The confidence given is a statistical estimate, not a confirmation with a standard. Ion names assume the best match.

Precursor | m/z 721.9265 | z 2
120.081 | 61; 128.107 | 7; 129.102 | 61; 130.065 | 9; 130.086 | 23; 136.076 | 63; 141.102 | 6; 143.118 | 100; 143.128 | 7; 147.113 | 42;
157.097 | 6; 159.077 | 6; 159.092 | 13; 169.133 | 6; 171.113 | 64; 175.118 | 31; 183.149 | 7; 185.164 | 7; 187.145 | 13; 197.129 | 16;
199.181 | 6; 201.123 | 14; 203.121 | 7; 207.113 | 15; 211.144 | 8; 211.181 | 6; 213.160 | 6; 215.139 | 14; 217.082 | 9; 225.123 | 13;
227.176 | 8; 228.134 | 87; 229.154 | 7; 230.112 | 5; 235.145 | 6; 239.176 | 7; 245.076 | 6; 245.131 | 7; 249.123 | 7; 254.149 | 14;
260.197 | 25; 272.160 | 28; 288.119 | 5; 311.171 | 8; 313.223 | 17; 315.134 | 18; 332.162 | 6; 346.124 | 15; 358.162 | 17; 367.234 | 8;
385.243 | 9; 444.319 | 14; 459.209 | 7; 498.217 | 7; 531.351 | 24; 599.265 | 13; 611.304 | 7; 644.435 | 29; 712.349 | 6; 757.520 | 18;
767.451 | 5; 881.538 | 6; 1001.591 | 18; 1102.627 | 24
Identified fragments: 147.11 = y1 +K; 260.20 = y2 +L; 444.32 = y4 +AL; 531.35 = y5 +S; 644.44 = y6 +L; 757.52 = y7 +I; 1001.59 = y9 +DE; 1102.63 = y10 +T; 171.11 = b2 +GL; 228.13 = b3 +G; 129.10 = y1-H2O; 130.09 = y1-NH3; 143.12 = a2; 159.08 = int. SA; 187.15 = int. LT-CO; 197.13 = int. LT-H2O; 199.18 = int. IL-CO; 201.12 = int. LS; 215.14 = int. LT; 217.08 = int. TD; 227.18 = int. IL; 245.08 = int. DE; 254.15 = int. GLT-H2O; 272.16 = int. GLT; 346.12 = int. TDE; 358.16 = int. DEI; 385.24 = int. LGLT; 459.21 = int. LTDE
Best hit: GLGLTDEILSALLK
Match confidence: 99%
Other contenders: n/a
Mods: none; Molecular formula: C65H115N15O21; Calculated mass: 1441.8392 Da; Bonds covered: 10 of 13; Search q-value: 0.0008; Source protein: [Citrate [pro-3S]-lyase] ligase (citC, Q73MI6); Taxon: Treponema denticola; Precursor neutral mass: 1441.838 Da; Residues the ladder does not order: G1-L2, D6-E7, A11-L12

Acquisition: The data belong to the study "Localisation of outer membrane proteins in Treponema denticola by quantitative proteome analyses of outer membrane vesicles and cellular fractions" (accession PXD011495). Sampled organism(s): Treponema denticola ATCC 35405. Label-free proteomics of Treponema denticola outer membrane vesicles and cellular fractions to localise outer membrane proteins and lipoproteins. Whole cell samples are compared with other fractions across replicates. Enzyme used for proteolysis: trypsin. MS used: Q Exactive.